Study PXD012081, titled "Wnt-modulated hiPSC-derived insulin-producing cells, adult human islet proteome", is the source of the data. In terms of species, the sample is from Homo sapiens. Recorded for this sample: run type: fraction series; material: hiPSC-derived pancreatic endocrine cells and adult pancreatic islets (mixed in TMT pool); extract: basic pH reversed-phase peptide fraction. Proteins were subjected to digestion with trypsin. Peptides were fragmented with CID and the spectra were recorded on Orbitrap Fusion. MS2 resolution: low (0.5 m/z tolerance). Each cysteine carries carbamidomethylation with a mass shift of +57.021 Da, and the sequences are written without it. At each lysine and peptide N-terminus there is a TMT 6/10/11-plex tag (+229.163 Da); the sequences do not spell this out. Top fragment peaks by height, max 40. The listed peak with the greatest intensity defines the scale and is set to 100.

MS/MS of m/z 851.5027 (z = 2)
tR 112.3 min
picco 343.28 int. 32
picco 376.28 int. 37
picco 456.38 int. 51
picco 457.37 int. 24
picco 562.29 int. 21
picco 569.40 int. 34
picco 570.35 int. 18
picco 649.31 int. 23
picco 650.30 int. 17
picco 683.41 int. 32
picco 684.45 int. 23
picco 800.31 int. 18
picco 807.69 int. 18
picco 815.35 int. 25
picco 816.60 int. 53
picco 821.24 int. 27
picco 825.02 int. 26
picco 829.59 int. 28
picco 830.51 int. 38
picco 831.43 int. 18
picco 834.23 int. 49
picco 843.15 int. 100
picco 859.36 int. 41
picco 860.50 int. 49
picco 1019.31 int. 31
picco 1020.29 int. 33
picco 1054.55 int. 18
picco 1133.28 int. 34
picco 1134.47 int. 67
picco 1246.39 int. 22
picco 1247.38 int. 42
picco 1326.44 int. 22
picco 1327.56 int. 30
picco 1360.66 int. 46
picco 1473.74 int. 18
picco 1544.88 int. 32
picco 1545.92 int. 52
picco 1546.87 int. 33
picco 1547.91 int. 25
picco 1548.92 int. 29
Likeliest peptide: LLLNCPLSGEK 99%
Modifications: only the fixed ones | Elemental formula: C70[13C]8H134N16[15N]2O21S | Error: +0.5 ppm | Share of listed intensity explained: 28% | Bonds covered: 8 of 10 | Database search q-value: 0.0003 | Stretches of unproven order: P6-L7, G9-E10
Fragment matches:
* 343.28 = b1+
* 376.28 = y1+
* 456.38 = b2+
* 562.29 = y3+
* 569.40 = b3+
* 649.31 = y4+
* 683.41 = b4+
* 859.36 = y6+
* 1019.31 = y7+
* 1133.28 = y8+
* 1246.39 = y9+
* 1326.44 = b10+